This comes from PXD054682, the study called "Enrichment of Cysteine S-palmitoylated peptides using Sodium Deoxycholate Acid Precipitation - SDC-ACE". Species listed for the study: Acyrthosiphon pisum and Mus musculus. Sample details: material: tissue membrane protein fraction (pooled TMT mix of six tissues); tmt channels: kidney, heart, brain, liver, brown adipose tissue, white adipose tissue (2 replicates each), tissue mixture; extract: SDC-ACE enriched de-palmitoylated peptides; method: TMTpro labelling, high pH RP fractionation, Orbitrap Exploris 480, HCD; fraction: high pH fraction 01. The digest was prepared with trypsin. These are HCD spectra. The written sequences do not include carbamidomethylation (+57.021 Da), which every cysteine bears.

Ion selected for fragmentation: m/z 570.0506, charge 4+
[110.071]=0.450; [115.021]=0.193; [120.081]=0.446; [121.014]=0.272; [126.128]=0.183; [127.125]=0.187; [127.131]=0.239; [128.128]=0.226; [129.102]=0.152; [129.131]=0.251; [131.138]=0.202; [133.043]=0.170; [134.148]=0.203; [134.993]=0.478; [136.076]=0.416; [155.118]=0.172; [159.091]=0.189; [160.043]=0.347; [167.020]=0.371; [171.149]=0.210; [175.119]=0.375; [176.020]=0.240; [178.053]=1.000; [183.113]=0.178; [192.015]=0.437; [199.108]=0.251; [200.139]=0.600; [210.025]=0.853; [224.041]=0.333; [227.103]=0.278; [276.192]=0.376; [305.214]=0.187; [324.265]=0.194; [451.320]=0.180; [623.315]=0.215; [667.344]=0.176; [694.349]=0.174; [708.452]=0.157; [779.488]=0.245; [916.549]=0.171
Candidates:
1. NLPEYTLLCQEHAAVLLHR | 90%
PTMs: only the fixed ones
Formula: C101H161N29O29S
Calculated mass: 2276.1736 Da
Matched intensity: 23%
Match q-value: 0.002
From protein: Integrator complex subunit 1 (Ints1, Q6P4S8)
Location: 2148-2166
Organism: Mus musculus
Precursor neutral mass: 2276.173 Da
Order taken from the database: N1-L8, C9-E11, A14-H18
Marked peaks: 175.119 [y(1)]; 708.452 [y(6)]; 779.488 [y(7)]; 916.549 [y(8)]; 667.344 [y(11)++]; 200.139 [a(2)]; 110.071 [immonium H]; 133.043 [immonium C(cam)]; 136.076 [immonium Y]